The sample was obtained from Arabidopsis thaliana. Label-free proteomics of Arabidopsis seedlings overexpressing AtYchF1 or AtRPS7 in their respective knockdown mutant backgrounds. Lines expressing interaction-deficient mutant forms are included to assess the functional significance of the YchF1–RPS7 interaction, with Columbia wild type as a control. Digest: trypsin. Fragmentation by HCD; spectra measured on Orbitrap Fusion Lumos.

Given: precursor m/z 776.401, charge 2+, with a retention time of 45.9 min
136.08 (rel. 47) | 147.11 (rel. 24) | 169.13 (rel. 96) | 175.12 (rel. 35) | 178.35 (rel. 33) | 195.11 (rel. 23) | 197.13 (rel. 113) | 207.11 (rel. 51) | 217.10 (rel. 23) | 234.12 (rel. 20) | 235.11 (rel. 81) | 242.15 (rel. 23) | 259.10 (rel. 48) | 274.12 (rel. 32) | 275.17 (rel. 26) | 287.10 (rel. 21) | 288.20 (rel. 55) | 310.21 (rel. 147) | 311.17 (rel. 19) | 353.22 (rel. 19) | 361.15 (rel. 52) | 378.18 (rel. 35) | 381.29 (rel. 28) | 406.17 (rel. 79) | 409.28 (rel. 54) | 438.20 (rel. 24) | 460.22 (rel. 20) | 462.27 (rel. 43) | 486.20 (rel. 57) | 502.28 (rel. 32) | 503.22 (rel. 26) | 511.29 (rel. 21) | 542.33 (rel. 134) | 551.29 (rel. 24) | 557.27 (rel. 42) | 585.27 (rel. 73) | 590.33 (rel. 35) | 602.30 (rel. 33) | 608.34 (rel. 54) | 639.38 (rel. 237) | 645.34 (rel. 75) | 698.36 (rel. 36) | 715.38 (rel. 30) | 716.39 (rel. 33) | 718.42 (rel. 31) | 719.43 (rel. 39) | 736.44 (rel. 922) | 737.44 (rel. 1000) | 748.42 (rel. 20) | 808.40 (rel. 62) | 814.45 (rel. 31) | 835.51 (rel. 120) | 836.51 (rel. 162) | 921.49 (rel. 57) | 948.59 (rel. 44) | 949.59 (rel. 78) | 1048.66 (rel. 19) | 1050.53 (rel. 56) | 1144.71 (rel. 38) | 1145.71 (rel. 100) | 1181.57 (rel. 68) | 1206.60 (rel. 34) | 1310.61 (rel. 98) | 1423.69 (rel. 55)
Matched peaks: y1 +R (175.12); y2 +I (288.20); y5 +PME (645.34); y6 +Y (808.40); y7 +L (921.49); y8 +E (1050.53); y9 +M (1181.57); y10 +E (1310.61); y11 +L (1423.69); b3-H2O (353.22); imm(Y) (136.08)
Assignment: KLEMELYPMEIR (probable, 90%)
PTMs: none
Formula: C69H114N16O20S2
Share of listed intensity explained: 12%
Bond coverage: 9 of 11
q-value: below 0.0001
Neutral mass: 1550.787 Da
Order not shown by the fragments: P8-E10
Probable second peptide in the scan: FSGNPVLVPPPGIGAK [z=2] - y1 (147.11); b2 (235.11); y3 (275.17); b4 (406.17); b5 (503.22); y6 (542.33); b6 (602.30); y7 (639.38); b7 (715.38); y8 (736.44); b8 (814.45); y9 (835.51); y10 (948.59); y12 (1144.71)